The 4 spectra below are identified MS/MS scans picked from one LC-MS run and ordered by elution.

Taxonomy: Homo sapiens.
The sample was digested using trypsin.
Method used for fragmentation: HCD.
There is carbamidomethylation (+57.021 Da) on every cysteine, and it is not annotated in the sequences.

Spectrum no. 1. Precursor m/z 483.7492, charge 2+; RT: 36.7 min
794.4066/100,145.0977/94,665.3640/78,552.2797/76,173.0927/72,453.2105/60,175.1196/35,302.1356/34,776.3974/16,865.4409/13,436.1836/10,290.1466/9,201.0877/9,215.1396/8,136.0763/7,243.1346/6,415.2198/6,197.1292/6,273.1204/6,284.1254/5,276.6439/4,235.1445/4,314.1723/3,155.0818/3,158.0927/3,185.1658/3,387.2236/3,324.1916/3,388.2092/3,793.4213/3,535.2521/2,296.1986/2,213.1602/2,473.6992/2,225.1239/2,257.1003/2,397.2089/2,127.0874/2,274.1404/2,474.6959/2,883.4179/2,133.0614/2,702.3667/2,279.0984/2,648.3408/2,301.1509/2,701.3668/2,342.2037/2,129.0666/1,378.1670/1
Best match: TAQ(+0.98)LVYDR
Match probability: 0.99
Modifications: deamidation on Q3; Precursor mass error: +2.1 ppm; Matched intensity: 94%; Bonds covered: 7 of 7; Species: Homo sapiens; Measured neutral mass: 965.484 Da
Interpreted peaks:
136.0763 imm Y
145.0977 a2
155.0818 b2-H2O
158.0927 y1-NH3
173.0927 b2
175.1196 y1
185.1658 internal-LV-CO
201.0877 internal-AQ(+0.98)
213.1602 internal-LV
215.1396 internal-Q(+0.98)L-CO
243.1346 internal-Q(+0.98)L
273.1204 y2-NH3
274.1404 a3
276.6439 y4 2+
279.0984 internal-YD
284.1254 b3-H2O
290.1466 y2
302.1356 b3
314.1723 internal-AQ(+0.98)L
342.2037 internal-Q(+0.98)LV
378.1670 internal-VYD
387.2236 a4
397.2089 b4-H2O
415.2198 b4
436.1836 y3-NH3
453.2105 y3
535.2521 y4-NH3
552.2797 y4
648.3408 y5-NH3
665.3640 y5
776.3974 y6-H2O
794.4066 y6
865.4409 y7

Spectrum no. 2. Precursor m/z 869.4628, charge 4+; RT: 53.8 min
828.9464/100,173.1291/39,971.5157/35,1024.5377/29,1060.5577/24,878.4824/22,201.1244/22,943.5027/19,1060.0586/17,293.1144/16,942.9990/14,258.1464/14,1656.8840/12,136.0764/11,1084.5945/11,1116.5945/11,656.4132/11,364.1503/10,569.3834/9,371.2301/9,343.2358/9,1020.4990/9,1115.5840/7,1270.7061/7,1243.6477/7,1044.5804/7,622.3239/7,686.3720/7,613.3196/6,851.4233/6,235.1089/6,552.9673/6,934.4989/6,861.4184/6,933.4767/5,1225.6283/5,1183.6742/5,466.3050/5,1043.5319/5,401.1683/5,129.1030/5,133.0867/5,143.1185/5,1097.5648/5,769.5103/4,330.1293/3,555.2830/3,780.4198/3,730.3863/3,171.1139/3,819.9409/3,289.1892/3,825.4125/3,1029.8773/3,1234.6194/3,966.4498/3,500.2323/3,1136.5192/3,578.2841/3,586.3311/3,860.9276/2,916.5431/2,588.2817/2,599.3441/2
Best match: TVGILDMGGASLQIAYEVPTSTSVLPAKQEEAAK
Match probability: 0.99
Modifications: none; Precursor mass error: +7.4 ppm; Matched intensity: 82%; Bonds covered: 19 of 33; Species: Homo sapiens; Measured neutral mass: 3473.822 Da
Interpreted peaks:
129.1030 y1-H2O
136.0764 imm Y
143.1185 internal-GI-CO
171.1139 internal-GI
173.1291 a2
201.1244 b2
235.1089 internal-AY
258.1464 b3
289.1892 y3
293.1144 internal-YE
330.1293 internal-EEA
343.2358 a4
364.1503 internal-AYE
371.2301 b4
401.1683 internal-EEAA
466.3050 b5-H2O
552.9673 y16 3+
599.3441 b6
686.3720 y13 2+
730.3863 b7
780.4198 y15 2+
819.9409 y16-H2O 2+
828.9464 y16 2+
878.4824 y17 2+
934.4989 y18-NH3 2+
942.9990 y18 2+
943.5027 y18 2+ isotope
971.5157 y9
1024.5377 y19 2+
1060.0586 y20 2+
1060.5577 y20 2+ isotope
1084.5945 y10
1097.5648 b12-H2O
1115.5840 b12
1116.5945 y21 2+
1183.6742 y11
1225.6283 b13-H2O
1243.6477 b13
1270.7061 y12
1656.8840 y16

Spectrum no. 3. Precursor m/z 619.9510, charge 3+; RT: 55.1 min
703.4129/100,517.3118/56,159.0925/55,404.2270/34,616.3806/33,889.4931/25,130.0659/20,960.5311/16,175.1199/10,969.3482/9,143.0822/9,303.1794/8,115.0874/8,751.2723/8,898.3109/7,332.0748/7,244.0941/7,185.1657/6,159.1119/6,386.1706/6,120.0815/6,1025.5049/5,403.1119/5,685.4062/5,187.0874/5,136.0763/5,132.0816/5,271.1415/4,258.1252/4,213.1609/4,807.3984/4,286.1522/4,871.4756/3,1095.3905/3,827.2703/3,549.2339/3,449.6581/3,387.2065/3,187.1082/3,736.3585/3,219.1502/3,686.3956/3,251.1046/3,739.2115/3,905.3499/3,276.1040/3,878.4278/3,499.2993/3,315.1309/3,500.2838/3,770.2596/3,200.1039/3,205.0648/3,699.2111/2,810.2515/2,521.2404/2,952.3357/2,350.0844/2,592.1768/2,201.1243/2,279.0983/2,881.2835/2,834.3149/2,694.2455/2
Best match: AAQ(+0.98)DYCGMAWSVLTQR
Match probability: 0.90
Lower-ranked matches: AAQDYCGMAWSVLTQR isolated at M+1, probability 0.05
Either deamidation, or the instrument picked a heavier isotope.
Modifications: deamidation on Q3; Precursor mass error: +6.8 ppm; Matched intensity: 74%; Bonds covered: 9 of 15; Species: Homo sapiens; Measured neutral mass: 1856.831 Da
Interpreted peaks, taking the likeliest candidate:
115.0874 a2
136.0763 imm Y
143.0822 b2
159.0925 imm W
159.1119 internal-SV-CO
175.1199 y1
185.1657 internal-VL-CO
187.1082 internal-SV
213.1609 internal-VL
251.1046 internal-DY-CO
258.1252 internal-AW
279.0983 internal-DY
286.1522 y2-NH3
303.1794 y2
404.2270 y3
499.2993 y4-H2O
500.2838 y4-NH3
517.3118 y4
616.3806 y5
685.4062 y6-H2O
703.4129 y6
871.4756 y7-H2O
881.2835 b8-NH3
889.4931 y7
898.3109 b8
960.5311 y8
969.3482 b9

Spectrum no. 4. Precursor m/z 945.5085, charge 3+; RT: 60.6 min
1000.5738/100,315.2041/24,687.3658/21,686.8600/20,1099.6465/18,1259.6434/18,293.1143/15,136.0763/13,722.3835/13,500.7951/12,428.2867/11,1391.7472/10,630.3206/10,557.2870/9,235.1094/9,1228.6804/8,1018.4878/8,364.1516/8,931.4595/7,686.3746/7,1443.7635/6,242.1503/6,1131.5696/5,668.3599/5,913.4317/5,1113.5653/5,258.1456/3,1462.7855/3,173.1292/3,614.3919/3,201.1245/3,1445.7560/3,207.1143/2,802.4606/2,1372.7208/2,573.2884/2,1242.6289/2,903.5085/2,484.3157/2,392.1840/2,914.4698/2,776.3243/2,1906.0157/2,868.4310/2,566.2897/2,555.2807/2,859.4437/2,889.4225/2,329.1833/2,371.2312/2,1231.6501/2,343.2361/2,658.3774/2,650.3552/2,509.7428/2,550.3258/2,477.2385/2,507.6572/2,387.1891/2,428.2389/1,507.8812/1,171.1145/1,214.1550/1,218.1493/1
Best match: TVGILDM(+15.99)GGASLQIAYEVPTSTSVLPAK
Match probability: 0.99
Modifications: oxidation on M7; Precursor mass error: +8.9 ppm; Matched intensity: 79%; Bonds covered: 19 of 27; Species: Homo sapiens; Measured neutral mass: 2833.504 Da
Interpreted peaks:
136.0763 imm Y
171.1145 internal-GI
173.1292 a2
201.1245 b2
207.1143 internal-AY-CO
214.1550 internal-LQ-CO
218.1493 y2
235.1094 internal-AY
242.1503 internal-LQ
258.1456 b3
293.1143 internal-YE
315.2041 y3
329.1833 internal-SLQ
343.2361 a4
364.1516 internal-AYE
371.2312 b4
387.1891 internal-PTST
392.1840 internal-YEV
428.2867 y4
477.2385 internal-IAYE
484.3157 b5
500.7951 y10 2+
550.3258 y11 2+
573.2884 internal-PTSTSV
614.3919 y6
687.3658 y13-H2O 2+
802.4606 y8
903.5085 y9
913.4317 b10-H2O
931.4595 b10
1000.5738 y10
1018.4878 b11
1099.6465 y11
1113.5653 b12-H2O
1131.5696 b12
1228.6804 y12
1259.6434 b13
1372.7208 b14
1391.7472 y13
1443.7635 b15
1445.7560 y14-NH3
1462.7855 y14